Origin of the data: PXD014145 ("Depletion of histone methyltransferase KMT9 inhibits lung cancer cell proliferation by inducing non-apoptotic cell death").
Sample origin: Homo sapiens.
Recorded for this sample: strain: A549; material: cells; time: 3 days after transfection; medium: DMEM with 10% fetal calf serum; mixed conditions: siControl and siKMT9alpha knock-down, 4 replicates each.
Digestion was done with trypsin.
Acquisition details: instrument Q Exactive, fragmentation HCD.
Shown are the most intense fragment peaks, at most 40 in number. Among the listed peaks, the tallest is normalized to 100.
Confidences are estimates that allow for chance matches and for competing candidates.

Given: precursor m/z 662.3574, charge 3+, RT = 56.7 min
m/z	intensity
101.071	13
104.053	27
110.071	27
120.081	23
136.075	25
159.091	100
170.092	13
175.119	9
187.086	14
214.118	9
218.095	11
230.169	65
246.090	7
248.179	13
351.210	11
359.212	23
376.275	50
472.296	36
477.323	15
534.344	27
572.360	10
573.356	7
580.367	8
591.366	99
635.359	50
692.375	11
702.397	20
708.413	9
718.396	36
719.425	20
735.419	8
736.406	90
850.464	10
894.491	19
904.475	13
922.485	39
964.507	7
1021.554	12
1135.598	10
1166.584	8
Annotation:
159.091 → Imm-W
591.366 → y4
736.406 → b4
230.169 → whole tag
376.275 → y1
635.359 → b3
922.485 → b5
472.296 → b2
718.396 → b4-H2O
104.053 → Imm-M
534.344 → y3
136.075 → Imm-Y
359.212 → b1
719.425 → y5
702.397 → y5-NH3
894.491 → a5
477.323 → y2
904.475 → b5-H2O
101.071 → Imm-Q
1021.554 → b6
218.095 → internal NM-CO
351.210 → y5-H2O++
850.464 → y6
1135.598 → b7
214.118 → internal VN
708.413 → a4
246.090 → internal NM
573.356 → y4-H2O
964.507 → y7
Peptide call: [TMT6plex]-ELYTWVNMQGGTK[TMT6plex]
Confidence: confident, 99%
Formula: C84[13C]8H143N19[15N]2O25S
Matched intensity: 86%
Cleavages seen: 12 of 12
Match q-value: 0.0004
Protein: Serine/threonine-protein kinase Nek9 (NEK9, Q8TD19)
Species: Homo sapiens
Measured neutral mass: 1984.050 Da
Order not fixed by the main ion series: none